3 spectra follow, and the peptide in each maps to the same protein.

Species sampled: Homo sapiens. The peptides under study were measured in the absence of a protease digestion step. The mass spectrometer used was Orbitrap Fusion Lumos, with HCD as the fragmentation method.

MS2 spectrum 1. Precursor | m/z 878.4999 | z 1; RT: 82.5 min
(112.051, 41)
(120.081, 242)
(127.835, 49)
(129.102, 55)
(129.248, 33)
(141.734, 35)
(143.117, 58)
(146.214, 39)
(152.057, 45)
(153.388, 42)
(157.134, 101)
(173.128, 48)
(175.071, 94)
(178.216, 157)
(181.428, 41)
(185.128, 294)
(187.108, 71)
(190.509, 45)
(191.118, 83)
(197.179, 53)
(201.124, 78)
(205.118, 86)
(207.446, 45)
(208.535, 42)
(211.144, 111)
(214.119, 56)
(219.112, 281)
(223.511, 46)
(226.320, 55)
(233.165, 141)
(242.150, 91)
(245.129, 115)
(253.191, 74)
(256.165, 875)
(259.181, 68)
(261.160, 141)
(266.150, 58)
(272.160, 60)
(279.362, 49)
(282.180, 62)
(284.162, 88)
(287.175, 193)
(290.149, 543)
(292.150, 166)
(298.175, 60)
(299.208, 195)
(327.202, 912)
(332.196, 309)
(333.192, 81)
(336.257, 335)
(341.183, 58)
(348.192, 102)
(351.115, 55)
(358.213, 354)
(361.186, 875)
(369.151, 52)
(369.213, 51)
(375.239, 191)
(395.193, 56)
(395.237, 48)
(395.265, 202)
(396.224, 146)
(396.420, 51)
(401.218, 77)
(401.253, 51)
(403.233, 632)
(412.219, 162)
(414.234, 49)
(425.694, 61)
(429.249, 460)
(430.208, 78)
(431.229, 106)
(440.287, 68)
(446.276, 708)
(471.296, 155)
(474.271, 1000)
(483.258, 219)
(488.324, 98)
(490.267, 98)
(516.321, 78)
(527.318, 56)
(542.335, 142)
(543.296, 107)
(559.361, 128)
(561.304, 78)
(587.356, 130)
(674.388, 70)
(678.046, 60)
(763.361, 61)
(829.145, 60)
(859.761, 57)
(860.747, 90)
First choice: ALAAFISSV (99%)
Labelled peaks: {"imm F": 120.081, "a2": 157.134, "b2": 185.128, "y2-H2O": 187.108, "y2": 205.118, "b3": 256.165, "int(AAF)": 290.149, "y3": 292.150, "a4": 299.208, "b4": 327.202, "int(AFI)": 332.196, "int(FIS)": 348.192, "int(LAAF)": 403.233, "a5": 446.276, "b5": 474.271, "a6": 559.361, "b6": 587.356, "b7": 674.388}

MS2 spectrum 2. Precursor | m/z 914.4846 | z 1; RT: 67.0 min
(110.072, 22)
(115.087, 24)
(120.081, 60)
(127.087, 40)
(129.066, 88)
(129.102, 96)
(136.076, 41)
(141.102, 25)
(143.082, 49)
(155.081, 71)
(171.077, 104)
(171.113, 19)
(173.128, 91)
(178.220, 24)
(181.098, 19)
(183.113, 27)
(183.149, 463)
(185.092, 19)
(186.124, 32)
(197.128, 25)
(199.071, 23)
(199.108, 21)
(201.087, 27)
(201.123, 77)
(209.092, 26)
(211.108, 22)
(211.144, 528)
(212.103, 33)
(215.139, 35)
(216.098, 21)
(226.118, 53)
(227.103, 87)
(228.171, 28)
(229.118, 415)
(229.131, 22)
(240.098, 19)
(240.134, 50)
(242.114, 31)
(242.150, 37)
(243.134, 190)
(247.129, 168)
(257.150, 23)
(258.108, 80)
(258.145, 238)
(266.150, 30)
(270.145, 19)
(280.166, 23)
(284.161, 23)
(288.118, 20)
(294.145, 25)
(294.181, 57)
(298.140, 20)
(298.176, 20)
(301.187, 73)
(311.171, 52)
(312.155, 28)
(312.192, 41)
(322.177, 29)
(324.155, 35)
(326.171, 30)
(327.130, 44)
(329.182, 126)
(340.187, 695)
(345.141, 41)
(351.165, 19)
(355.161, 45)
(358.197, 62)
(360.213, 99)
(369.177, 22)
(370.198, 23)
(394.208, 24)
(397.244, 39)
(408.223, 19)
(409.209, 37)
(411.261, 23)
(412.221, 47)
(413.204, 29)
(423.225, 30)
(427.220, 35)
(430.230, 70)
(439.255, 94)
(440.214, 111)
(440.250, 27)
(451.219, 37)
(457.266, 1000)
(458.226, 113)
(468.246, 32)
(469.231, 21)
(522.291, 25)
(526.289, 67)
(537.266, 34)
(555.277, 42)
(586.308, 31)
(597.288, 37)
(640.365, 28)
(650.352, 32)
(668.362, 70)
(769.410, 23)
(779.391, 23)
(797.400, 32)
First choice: SLGAEPLEV (99%)
Labelled peaks: {"a2": 173.128, "b2": 201.123, "y2-H2O": 229.118, "int(GAE-H2O)": 240.098, "int(LGA)": 242.150, "y2": 247.129, "int(GAE)": 258.108, "b3": 258.145, "int(AEP)": 298.140, "a4": 301.187, "b4-H2O": 311.171, "int(EPL-H2O)": 322.177, "b4": 329.182, "int(EPL)": 340.187, "int(GAEP)": 355.161, "y3": 360.213, "a5": 430.230, "y4-H2O": 439.255, "b5-H2O": 440.214, "y4": 457.266, "b5": 458.226, "int(EPLE)": 469.231, "b6-H2O": 537.266, "b6": 555.277, "y5": 586.308, "a7": 640.365, "b7-H2O": 650.352, "b7": 668.362, "a8": 769.410, "b8-H2O": 779.391, "b8": 797.400}

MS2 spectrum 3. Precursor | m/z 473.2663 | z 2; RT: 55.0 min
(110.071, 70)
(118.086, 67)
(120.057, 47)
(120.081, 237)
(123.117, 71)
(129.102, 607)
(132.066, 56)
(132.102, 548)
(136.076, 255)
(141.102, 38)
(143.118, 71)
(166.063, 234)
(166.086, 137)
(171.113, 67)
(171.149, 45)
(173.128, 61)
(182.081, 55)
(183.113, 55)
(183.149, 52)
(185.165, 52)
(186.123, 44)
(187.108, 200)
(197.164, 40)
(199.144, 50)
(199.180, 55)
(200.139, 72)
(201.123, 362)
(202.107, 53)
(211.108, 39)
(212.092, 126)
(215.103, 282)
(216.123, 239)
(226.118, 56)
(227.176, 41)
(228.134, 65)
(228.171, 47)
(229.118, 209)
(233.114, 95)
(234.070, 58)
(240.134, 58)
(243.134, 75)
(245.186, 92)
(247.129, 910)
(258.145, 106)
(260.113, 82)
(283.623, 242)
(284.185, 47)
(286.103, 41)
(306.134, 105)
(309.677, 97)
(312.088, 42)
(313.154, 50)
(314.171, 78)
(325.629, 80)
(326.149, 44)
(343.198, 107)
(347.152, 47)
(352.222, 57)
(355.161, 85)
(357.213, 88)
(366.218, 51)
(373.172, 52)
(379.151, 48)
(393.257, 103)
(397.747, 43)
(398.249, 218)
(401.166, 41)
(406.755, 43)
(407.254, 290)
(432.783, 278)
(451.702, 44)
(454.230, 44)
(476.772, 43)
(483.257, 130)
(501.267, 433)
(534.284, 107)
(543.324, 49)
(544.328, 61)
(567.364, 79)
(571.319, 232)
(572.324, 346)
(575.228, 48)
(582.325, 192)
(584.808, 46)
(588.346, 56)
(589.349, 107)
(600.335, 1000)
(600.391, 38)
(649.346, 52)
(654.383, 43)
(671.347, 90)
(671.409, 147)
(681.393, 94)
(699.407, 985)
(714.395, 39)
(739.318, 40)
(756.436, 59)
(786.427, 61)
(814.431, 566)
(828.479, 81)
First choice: KEGSVVVDL (99%)
Labelled peaks: {"y1": 132.102, "y2-H2O": 229.118, "b2-H2O": 240.134, "y2": 247.129, "b2": 258.145, "int(VVD)": 314.171, "int(GSVV)": 343.198, "int(EGSV)": 373.172, "b5-H2O": 483.257, "b5": 501.267, "b6-H2O": 582.325, "b6": 600.335, "a7": 671.409, "b7-H2O": 681.393, "b7": 699.407, "b8": 814.431}

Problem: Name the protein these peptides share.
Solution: NAD(P) transhydrogenase, mitochondrial (NNT, Q13423).

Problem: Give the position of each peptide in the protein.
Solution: SLGAEPLEV (268-276), KEGSVVVDL (338-346), ALAAFISSV (561-569).

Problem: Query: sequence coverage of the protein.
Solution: The protein has 1086 residues and they cover 27 of them (2%).